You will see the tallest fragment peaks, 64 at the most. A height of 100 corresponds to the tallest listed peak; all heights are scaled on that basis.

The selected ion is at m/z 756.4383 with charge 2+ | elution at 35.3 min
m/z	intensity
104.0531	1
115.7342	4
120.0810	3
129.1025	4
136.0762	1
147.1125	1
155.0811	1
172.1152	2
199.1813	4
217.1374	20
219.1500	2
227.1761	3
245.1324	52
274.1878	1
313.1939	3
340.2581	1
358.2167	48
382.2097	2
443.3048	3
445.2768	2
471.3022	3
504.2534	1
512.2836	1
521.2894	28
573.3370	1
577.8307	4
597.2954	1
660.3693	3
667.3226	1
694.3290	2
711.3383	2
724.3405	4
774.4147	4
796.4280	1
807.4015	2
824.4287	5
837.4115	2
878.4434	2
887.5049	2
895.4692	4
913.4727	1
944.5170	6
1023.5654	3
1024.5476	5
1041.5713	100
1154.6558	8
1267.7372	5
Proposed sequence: MIIIPGLNSQNLAK (0.99)
Modified residues: none
Chemical formula: C67H118N18O19S
Precursor mass error: +5.2 ppm
Explained intensity: 88%
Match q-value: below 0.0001
Observed mass: 1510.862 Da
Residues the ladder does not order: M1-I2, N11-A13
Peak annotations:
104.0531	1	Imm-M
115.7342	4	?
120.0810	3	?
129.1025	4	y1-H2O
136.0762	1	?
147.1125	1	y1
155.0811	1	internal PG
172.1152	2	?
199.1813	4	internal II-CO
217.1374	20	a2
219.1500	2	?
227.1761	3	internal II
245.1324	52	b2
274.1878	1	?
313.1939	3	?
340.2581	1	internal III
358.2167	48	b3
382.2097	2	internal PGLN
443.3048	3	a4
445.2768	2	y4
471.3022	3	b4
504.2534	1	?
512.2836	1	y10-H2O^2
521.2894	28	y10^2
573.3370	1	y5
577.8307	4	y11^2
597.2954	1	?
660.3693	3	y6
667.3226	1	?
694.3290	2	?
711.3383	2	?
724.3405	4	?
774.4147	4	y7
796.4280	1	?
807.4015	2	?
824.4287	5	?
837.4115	2	?
878.4434	2	?
887.5049	2	y8
895.4692	4	?
913.4727	1	?
944.5170	6	y9
1023.5654	3	y10-H2O
1024.5476	5	y10-NH3
1041.5713	100	y10
1154.6558	8	y11
1267.7372	5	y12

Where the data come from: Species in the dataset: Nitratidesulfovibrio vulgaris str. Hildenborough and Methanococcus maripaludis S2. Recorded for this sample: treatment: monoculture; material: whole cells; medium: CCMA medium, anaerobic, 37 °C; time: stationary phase. Digestion: trypsin. Fragmentation: HCD; instrument: Orbitrap Exploris 480.